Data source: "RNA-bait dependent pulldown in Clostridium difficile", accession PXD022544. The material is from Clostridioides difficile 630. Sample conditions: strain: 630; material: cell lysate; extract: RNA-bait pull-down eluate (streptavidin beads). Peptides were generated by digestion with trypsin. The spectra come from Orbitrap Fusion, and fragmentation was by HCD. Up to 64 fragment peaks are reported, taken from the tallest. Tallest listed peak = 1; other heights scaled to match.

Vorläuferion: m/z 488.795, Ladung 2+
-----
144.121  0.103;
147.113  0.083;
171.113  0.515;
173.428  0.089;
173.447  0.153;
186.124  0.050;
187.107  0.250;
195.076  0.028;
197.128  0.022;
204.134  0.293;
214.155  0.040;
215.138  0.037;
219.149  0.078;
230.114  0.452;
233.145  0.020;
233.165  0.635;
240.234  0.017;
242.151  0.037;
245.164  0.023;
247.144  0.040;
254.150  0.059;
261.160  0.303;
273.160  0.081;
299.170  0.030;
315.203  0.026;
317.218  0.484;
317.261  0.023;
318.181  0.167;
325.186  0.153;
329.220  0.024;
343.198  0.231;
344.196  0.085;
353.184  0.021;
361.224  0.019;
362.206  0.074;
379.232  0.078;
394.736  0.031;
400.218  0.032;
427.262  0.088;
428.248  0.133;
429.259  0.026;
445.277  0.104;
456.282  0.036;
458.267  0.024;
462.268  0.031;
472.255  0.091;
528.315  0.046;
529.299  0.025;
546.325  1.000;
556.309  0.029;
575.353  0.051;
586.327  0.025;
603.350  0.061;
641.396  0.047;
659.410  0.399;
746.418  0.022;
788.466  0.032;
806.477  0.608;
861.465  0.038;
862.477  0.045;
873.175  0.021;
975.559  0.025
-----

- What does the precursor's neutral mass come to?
  Using (m/z − 1.00728) × 2, the mass is 975.575 Da.

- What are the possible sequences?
  AVFITQIGK
Est. probability: 0.99

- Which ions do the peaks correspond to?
  - y_1, 147.113
- b_2, 171.113
- y_2-H2O, 186.124
- y_2-NH3, 187.107
- int(IT-H2O), 197.128
- y_2, 204.134
- int(QI-CO), 214.155
- int(IT), 215.138
- int(VF-CO), 219.149
- int(TQ), 230.114
- int(FI-CO), 233.165
- int(QI), 242.151
- int(VF), 247.144
- int(FI), 261.160
- int(QIG), 299.170
- y_3, 317.218
- b_3, 318.181
- int(ITQ-H2O), 325.186
- int(ITQ), 343.198
- int(FIT-H2O), 344.196
- int(FIT), 362.206
- y_7-H2O++, 394.736
- int(TQIG), 400.218
- y_4-NH3, 428.248
- y_4, 445.277
- int(ITQI), 456.282
- y_5-H2O, 528.315
- y_5-NH3, 529.299
- y_5, 546.325
- y_6-H2O, 641.396
- y_6, 659.410
- y_7-H2O, 788.466
- y_7, 806.477

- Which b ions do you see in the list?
  b2 and b3.

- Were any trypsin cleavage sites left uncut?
  It has none.

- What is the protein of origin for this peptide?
  Aspartate--ammonia ligase (asnA, Q183C9), residues 203 to 211.